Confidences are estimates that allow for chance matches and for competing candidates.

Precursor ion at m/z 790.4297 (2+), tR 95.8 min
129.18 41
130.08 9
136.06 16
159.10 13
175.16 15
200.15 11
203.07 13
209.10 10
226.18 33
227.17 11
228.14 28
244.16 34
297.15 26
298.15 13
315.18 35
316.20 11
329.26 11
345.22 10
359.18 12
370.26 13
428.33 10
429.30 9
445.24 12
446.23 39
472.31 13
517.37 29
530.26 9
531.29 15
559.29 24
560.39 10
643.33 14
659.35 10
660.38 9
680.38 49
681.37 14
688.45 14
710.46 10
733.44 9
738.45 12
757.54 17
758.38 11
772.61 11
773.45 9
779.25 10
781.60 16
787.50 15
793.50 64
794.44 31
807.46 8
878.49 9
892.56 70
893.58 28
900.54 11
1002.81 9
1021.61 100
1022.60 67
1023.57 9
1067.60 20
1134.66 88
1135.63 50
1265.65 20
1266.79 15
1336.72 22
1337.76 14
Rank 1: DKAMLEVLYATGLR
Certainty: 0.99
Other contenders: none close
Elemental formula: C70H118N18O21S
Precursor mass error: +0.6 ppm
Share of listed intensity explained: 70%
Cleavages seen: 10 of 13
Order not fixed by the main ion series: D1-K2, A10-T11, G12-L13
Identified fragments: 136.06 = Imm-Y | 175.16 = y1 | 226.18 = b2-H2O | 244.16 = b2 | 297.15 = b3-H2O | 315.18 = b3 | 345.22 = y3 | 428.33 = y4-H2O or b4-H2O | 446.23 = b4 or y4 | 517.37 = y5 | 531.29 = a5 | 559.29 = b5 | 560.39 = b5 M+1 | 680.38 = y6 | 681.37 = y6 M+1 | 688.45 = b6 | 781.60 = precursor-H2O(2+) | 787.50 = b7 | 793.50 = y7 | 794.44 = y7 M+1 | 892.56 = y8 | 893.58 = y8 M+1 | 900.54 = b8 | 1021.61 = y9 | 1022.60 = y9 M+1 | 1134.66 = y10 | 1135.63 = y10 M+1 | 1265.65 = y11 | 1266.79 = y11 M+1 | 1336.72 = y12 | 1337.76 = y12 M+1

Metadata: Enzyme used for proteolysis: trypsin. Spectra were acquired by HCD fragmentation; the instrument was Orbitrap Fusion. MS2 resolution: low (0.5 m/z tolerance).